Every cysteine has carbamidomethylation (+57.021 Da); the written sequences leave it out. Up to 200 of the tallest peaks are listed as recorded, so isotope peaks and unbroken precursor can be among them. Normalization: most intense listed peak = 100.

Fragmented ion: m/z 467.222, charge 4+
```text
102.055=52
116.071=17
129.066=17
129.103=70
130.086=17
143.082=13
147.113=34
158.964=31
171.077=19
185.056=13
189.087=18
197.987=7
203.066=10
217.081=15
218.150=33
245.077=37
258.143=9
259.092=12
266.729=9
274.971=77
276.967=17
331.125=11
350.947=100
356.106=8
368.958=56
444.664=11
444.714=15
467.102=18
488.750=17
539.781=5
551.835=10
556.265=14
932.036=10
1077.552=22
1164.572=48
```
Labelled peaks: 147.113 y1 +K; 218.150 y2 +A; 488.750 y8++; 1077.552 y9 +T; 1164.572 y10 +S; 129.066 b2 +AG; 331.125 b4 +SD; 129.103 y1-H2O; 130.086 y1-NH3; 102.055 immonium E
Putative IDs: {"AGSDEELSTDEEKKEAK": 0.90}
PTMs: none
Formula: C75H124N20O35
Monoisotopic mass: 1864.8538 Da
Share of listed intensity explained: 37%
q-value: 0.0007
Measured neutral mass: 1864.859 Da
Residues the ladder does not order: A1-G2, S3-D4, E5-L7, D10-E15

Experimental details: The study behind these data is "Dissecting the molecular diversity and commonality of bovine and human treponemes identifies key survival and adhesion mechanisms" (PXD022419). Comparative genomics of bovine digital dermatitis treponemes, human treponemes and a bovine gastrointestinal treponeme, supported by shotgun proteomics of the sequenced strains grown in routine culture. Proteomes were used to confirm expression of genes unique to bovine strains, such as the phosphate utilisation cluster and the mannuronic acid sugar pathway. The sample: material: cell pellet. Digestion was done with trypsin. Spectra from Q Exactive.